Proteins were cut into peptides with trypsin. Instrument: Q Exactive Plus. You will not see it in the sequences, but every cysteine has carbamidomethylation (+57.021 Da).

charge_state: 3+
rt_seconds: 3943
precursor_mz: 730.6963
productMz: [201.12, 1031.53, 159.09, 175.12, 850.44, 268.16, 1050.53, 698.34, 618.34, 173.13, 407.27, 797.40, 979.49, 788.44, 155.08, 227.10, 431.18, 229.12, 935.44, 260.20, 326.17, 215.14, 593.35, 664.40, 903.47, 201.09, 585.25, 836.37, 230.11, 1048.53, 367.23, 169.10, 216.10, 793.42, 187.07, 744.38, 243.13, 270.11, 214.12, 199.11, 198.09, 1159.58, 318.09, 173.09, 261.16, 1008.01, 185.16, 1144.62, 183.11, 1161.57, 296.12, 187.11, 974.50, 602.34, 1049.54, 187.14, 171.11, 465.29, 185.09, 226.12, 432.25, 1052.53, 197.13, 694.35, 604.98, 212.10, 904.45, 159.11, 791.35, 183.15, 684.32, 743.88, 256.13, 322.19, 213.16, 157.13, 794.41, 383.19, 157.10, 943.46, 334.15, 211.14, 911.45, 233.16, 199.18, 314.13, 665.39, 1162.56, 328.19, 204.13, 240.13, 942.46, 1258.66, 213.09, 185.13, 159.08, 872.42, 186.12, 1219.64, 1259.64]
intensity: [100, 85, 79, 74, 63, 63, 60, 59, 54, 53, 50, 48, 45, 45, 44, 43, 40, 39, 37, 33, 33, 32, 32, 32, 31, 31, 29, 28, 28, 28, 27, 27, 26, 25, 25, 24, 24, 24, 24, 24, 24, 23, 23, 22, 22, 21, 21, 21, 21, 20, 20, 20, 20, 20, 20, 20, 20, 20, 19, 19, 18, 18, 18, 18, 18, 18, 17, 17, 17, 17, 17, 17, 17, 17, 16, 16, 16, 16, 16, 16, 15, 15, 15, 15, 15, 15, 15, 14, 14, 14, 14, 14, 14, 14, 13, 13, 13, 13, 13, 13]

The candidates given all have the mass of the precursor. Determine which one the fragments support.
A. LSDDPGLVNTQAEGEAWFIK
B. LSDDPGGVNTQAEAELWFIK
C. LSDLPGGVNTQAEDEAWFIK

LSDDPGLVNTQAEGEAWFIK (A). Looking at matched b and y ions, we get 14 for A, 7 for B and 6 for C.

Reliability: 99%
Fragment ions: {"260.20": "y2", "407.27": "y3", "204.13": "y3²⁺", "593.35": "y4", "793.42": "y6", "850.44": "y7", "979.49": "y8", "1050.53": "y9", "201.12": "b2", "431.18": "b4", "585.25": "b6", "698.34": "b7", "797.40": "b8", "911.45": "b9", "1161.57": "y10-NH3", "794.41": "y14-H2O²⁺", "183.11": "b2-H2O", "173.13": "a2", "268.16": "int(PGL)", "270.11": "int(DPG)", "318.09": "int(SDD)", "367.23": "int(PGLV)", "383.19": "int(DPGL)", "159.09": "imm(W)"}